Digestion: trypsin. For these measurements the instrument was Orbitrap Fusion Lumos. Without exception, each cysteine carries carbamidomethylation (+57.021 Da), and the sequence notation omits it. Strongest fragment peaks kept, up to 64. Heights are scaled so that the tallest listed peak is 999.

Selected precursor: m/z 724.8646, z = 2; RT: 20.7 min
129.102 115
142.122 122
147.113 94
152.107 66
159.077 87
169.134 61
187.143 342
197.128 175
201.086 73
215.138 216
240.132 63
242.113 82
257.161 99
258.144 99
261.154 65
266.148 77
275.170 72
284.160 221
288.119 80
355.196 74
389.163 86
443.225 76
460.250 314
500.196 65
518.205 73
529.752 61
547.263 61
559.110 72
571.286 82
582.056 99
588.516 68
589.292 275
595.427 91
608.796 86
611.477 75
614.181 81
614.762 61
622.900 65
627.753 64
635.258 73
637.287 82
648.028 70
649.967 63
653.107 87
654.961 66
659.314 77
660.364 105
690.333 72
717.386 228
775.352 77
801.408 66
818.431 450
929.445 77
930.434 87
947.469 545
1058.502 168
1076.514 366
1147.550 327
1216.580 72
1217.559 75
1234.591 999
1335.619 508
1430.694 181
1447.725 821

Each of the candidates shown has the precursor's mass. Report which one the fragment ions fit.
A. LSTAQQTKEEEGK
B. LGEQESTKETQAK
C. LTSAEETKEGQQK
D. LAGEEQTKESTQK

Candidate C.

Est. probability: 0.99
Fragment matches: 147.113 (y1), 275.170 (y2), 460.250 (y4), 589.292 (y5), 717.386 (y6), 818.431 (y7), 947.469 (y8), 1076.514 (y9), 1147.550 (y10), 1234.591 (y11), 1335.619 (y12), 215.138 (b2), 129.102 (y1-18), 257.161 (y2-18), 258.144 (y2-17), 443.225 (y4-17), 571.286 (y5-18), 801.408 (y7-17), 930.434 (y8-17), 1058.502 (y9-18), 529.752 (y9-18^2+), 1216.580 (y11-18), 1217.559 (y11-17), 608.796 (y11-18^2+), 659.314 (y12-18^2+), 197.128 (b2-18), 284.160 (b3-18), 355.196 (b4-18), 187.143 (a2), 159.077 (int. SA), 201.086 (int. AE), 288.119 (int. SAE), 389.163 (int. TSAE)